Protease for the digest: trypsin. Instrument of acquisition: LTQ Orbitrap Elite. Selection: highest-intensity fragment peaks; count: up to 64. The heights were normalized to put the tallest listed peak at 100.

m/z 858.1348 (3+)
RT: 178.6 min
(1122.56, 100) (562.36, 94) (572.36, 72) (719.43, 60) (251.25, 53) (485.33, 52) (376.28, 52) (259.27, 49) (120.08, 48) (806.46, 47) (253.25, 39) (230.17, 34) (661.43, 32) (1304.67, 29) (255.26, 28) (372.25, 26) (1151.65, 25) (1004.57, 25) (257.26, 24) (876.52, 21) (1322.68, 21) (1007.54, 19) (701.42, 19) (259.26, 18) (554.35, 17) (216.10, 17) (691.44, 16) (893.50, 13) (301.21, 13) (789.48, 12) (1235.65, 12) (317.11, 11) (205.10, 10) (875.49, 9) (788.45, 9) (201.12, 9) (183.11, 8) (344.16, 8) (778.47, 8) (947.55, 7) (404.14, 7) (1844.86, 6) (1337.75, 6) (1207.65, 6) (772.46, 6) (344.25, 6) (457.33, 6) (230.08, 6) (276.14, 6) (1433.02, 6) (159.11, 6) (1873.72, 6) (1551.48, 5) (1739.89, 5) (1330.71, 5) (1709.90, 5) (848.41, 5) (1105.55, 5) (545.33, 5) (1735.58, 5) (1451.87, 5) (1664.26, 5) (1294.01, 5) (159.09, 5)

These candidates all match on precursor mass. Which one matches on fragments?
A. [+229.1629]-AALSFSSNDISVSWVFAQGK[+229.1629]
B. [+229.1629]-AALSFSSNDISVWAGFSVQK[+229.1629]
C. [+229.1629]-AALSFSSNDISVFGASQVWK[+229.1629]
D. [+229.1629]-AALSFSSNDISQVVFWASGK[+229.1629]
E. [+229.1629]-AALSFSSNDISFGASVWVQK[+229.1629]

Choose C, [+229.1629]-AALSFSSNDISVFGASQVWK[+229.1629]. A count of matched b and y ions gives 14 for A, 14 for B, 20 for C, 13 for D and 14 for E.

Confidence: very high, 99%
Peak labels:
- b9, 1122.56
- y2, 562.36
- b4, 572.36
- b5, 719.43
- b3, 485.33
- y1, 376.28
- immonium F, 120.08
- b6, 806.46
- intact tag, 230.17
- y3, 661.43
- b11-H2O, 1304.67
- b2, 372.25
- y8, 1151.65
- y7, 1004.57
- y5, 876.52
- b11, 1322.68
- b8, 1007.54
- b5-H2O, 701.42
- b4-H2O, 554.35
- int. SQ, 216.10
- a5, 691.44
- b7, 893.50
- b1, 301.21
- y4, 789.48
- b10, 1235.65
- int. SND, 317.11
- int. FG, 205.10
- b7-H2O, 875.49
- b6-H2O, 788.45
- int. LS, 201.12
- int. LS-H2O, 183.11
- int. GASQ, 344.16
- a6, 778.47
- y6, 947.55
- int. SSND, 404.14
- y10, 1337.75
- a10, 1207.65
- y4-NH3, 772.46
- a2, 344.25
- a3, 457.33
- int. ND, 230.08
- int. FGA, 276.14
- b9-NH3, 1105.55
- y2-NH3, 545.33
- immonium W, 159.09